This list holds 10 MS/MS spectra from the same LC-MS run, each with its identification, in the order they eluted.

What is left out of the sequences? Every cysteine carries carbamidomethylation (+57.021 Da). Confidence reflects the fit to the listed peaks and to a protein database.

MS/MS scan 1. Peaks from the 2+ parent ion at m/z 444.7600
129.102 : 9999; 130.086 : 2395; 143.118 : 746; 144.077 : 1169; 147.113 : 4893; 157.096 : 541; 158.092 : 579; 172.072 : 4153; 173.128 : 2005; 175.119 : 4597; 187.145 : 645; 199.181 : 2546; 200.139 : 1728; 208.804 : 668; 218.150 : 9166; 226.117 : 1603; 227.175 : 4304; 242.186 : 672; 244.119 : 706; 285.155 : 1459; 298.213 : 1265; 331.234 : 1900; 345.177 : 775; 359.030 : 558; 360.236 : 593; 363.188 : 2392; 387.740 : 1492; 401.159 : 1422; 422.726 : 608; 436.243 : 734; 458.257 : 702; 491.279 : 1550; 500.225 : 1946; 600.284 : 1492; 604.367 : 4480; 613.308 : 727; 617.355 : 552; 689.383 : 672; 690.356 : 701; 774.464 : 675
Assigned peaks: 147.113 is y1; 363.188 is y3; 491.279 is y4; 604.367 is y5; 774.464 is y7; 387.740 is y7(2+); 172.072 is b2; 285.155 is b3; 129.102 is y1-H2O; 130.086 is y1-NH3; 345.177 is y3-H2O; 144.077 is a2; 436.243 is parent-NH3(2+)
Peptide: NGIIKTDK
Certainty: 0.99

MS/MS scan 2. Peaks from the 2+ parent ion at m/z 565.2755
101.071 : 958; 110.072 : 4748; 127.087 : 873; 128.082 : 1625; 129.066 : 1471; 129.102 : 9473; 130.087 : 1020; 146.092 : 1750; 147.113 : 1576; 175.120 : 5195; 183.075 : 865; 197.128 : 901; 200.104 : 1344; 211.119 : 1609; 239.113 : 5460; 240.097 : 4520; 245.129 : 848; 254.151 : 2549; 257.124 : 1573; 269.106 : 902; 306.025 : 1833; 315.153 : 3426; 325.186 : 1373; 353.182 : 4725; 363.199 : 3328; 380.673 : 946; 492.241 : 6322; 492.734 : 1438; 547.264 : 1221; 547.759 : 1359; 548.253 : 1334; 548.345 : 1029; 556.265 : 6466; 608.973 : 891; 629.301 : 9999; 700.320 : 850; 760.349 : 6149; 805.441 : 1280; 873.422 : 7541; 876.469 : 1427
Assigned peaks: 175.120 is y1; 363.199 is y3; 492.241 is y4; 629.301 is y5; 315.153 is y5(2+); 380.673 is y6(2+); 873.422 is y7; 257.124 is b2; 492.734 is y8-NH3(2+); 239.113 is b2-H2O; 240.097 is b2-NH3; 353.182 is b3-NH3; 101.071 is a1; 556.265 is parent-H2O(2+); 245.129 is int. LM; 269.106 is int. MH; 110.072 is Imm-H
Peptide: QQLMHETSR
Certainty: 0.99

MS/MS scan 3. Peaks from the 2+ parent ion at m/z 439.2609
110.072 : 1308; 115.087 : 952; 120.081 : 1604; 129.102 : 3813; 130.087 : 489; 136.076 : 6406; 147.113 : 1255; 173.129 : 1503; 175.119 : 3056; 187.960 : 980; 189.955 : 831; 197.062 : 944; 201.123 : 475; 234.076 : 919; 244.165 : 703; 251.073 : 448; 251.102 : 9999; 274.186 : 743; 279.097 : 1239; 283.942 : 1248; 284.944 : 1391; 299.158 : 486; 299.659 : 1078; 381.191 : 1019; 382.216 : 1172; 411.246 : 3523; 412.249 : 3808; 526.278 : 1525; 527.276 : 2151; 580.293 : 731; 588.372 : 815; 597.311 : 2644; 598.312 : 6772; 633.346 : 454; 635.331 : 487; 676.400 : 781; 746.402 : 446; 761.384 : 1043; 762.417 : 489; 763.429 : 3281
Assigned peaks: 147.113 is y1; 588.372 is y5; 129.102 is y1-H2O; 130.087 is y1-NH3; 115.087 is a2; 120.081 is Imm-F
Peptide: AAFIKAEK
Certainty: 0.90

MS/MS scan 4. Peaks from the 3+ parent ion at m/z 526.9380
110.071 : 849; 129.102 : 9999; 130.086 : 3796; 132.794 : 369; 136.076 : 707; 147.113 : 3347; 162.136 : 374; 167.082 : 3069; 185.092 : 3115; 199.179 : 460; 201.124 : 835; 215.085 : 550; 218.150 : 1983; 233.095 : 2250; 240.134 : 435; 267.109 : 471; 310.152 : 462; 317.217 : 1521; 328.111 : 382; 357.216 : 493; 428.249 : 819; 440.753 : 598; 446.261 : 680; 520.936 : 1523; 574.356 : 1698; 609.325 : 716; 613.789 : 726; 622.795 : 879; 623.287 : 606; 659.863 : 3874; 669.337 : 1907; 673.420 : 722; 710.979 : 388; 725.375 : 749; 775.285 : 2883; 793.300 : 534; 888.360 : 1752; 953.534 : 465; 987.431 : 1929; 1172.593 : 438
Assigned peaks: 147.113 is y1; 218.150 is y2; 317.217 is y3; 446.261 is y4; 574.356 is y5; 673.420 is y6; 659.863 is y11(2+); 725.375 is y12(2+); 793.300 is b6; 129.102 is y1-H2O; 130.086 is y1-NH3; 201.124 is y2-NH3; 428.249 is y4-H2O; 775.285 is b6-H2O; 888.360 is b7-H2O; 987.431 is b8-H2O; 622.795 is b10-H2O(2+); 623.287 is b10-NH3(2+); 233.095 is a2; 520.936 is parent-H2O(3+); 357.216 is int. VKE
Peptide: EMTCRDIVKEVAK
Certainty: 0.99

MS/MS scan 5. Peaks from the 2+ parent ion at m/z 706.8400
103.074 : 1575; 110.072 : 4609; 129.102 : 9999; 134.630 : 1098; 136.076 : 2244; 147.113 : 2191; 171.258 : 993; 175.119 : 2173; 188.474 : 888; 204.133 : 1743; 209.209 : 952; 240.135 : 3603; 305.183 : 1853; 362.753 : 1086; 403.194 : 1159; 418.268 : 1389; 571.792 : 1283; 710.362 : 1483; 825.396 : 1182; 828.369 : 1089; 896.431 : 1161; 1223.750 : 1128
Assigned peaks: 147.113 is y1; 305.183 is y3; 418.268 is y4; 710.362 is y6; 825.396 is y7; 896.431 is y8; 240.135 is b2; 403.194 is b3; 129.102 is y1-H2O; 136.076 is Imm-Y
Peptide: [-17.0265]-QKYNADYELSAK
Certainty: 0.99

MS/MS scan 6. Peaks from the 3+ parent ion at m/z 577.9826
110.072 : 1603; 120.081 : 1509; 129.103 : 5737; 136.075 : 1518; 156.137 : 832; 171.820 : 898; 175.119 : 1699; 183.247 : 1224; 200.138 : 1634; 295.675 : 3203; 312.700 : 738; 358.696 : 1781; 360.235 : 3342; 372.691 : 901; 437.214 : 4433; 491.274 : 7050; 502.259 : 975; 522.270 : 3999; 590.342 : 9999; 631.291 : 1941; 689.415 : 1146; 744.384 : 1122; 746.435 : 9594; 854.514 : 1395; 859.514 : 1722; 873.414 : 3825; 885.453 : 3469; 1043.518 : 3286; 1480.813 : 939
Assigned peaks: 175.119 is y1; 360.235 is y3; 491.274 is y4; 590.342 is y5; 295.675 is y5(2+); 689.415 is y6; 746.435 is y7; 859.514 is y8; 502.259 is b4; 631.291 is b5; 744.384 is b6; 372.691 is b6(2+); 873.414 is b7; 437.214 is b7(2+); 1043.518 is b9; 522.270 is b9(2+); 200.138 is a2; 110.072 is Imm-H
Peptide: NLHHELELGVVMGKR
Certainty: 0.99

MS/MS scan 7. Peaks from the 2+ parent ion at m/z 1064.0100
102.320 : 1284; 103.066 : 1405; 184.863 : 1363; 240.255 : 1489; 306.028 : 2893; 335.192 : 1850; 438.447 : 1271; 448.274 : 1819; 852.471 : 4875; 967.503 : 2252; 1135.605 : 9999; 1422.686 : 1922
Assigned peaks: 335.192 is y3; 448.274 is y4; 852.471 is y8; 967.503 is y9; 1135.605 is y11; 1422.686 is y14
Peptide: AASADSTTEGTPADGFTVLSTK
Certainty: 0.90

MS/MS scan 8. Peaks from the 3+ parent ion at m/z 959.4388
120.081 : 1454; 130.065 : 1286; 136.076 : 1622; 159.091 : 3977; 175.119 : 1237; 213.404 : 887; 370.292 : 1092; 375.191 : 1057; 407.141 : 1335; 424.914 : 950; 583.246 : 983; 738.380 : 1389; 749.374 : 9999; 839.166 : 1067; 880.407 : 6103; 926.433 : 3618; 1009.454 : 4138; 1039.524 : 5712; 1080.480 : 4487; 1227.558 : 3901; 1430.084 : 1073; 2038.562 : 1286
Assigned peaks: 175.119 is y1; 749.374 is y5; 375.191 is y5(2+); 880.407 is y6; 1009.454 is y7; 1080.480 is y8; 1227.558 is y9; 738.380 is b7; 926.433 is b9; 1039.524 is b10; 120.081 is Imm-F; 136.076 is Imm-Y; 159.091 is Imm-W
Peptide: DATSIHLMGIWCYTFAEMPWYQR
Certainty: 0.90

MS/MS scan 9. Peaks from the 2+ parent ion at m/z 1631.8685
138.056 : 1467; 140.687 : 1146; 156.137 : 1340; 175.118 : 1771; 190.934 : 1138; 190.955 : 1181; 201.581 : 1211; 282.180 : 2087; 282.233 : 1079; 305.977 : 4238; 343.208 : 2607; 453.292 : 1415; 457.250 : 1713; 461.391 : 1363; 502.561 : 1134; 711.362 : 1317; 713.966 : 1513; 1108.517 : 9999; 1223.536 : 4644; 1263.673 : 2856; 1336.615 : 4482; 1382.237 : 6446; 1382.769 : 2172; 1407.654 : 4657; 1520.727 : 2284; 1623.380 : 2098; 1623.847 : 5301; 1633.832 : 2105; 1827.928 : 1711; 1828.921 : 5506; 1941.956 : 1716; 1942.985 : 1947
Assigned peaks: 175.118 is y1; 343.208 is y3; 457.250 is y4; 1108.517 is y10; 1223.536 is y11; 1336.615 is y12; 1407.654 is y13; 1520.727 is y14; 1633.832 is y15; 1827.928 is y17; 711.362 is b8; 282.180 is int. APL
Peptide: DLGGSAPLAIGLSVALGHLLAIDYTGCGINPAR
Certainty: 0.90

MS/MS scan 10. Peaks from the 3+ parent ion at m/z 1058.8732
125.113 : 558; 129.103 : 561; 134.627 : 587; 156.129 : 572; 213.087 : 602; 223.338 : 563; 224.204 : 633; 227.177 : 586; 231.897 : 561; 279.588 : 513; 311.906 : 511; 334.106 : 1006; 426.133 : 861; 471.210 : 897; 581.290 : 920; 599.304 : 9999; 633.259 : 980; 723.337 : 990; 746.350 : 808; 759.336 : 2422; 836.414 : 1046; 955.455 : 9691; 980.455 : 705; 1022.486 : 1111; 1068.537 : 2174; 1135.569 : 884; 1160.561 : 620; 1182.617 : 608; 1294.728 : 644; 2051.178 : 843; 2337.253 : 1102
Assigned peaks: 599.304 is y5; 759.336 is y6; 955.455 is y8; 1068.537 is y9; 723.337 is b6; 836.414 is b7; 1022.486 is b9; 1135.569 is b10; 129.103 is y1-H2O; 581.290 is y5-H2O; 227.177 is int. LI; 334.106 is int. GEM[+15.9949]; 426.133 is int. DM[+15.9949]Y
Peptide: ALIDM[+15.9949]YIEGIADLGEM[+15.9949]ILLLPVCPPEEK
Certainty: 0.90

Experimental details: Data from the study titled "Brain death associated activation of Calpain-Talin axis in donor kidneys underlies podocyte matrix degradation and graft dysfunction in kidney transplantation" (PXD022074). In terms of species, the sample is from Homo sapiens. Sample details: run type: fraction series; material: kidney cortex biopsy, pooled; fraction: gel slice 19. Enzymatic digestion was performed using trypsin. These spectra were measured on Q Exactive HF.